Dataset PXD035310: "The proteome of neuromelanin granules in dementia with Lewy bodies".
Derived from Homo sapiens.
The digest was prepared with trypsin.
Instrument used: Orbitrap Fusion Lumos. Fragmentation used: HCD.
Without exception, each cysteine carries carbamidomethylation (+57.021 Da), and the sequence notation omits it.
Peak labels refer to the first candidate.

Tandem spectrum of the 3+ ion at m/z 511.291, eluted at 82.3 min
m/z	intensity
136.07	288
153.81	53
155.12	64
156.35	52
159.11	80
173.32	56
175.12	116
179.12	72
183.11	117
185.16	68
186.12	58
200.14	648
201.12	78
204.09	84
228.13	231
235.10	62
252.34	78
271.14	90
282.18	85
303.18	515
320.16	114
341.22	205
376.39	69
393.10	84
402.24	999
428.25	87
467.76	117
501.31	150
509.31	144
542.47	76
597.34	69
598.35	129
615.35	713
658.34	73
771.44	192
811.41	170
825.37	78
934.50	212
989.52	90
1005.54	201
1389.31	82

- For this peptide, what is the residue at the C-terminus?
  R (arginine).

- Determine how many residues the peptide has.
  It contains 12 residues.

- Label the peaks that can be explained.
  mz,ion
175.12,y1 +R
303.18,y2 +Q
402.24,y3 +V
934.50,y7
467.76,y7++
1005.54,y8 +A
186.12,b3++ +RLT
615.35,b10++
428.25,b7-H2O++
200.14,internal VQ-CO
228.13,internal VQ

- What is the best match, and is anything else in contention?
  RLTRAFQWAVQR
Conf.: probable
Other contenders: none found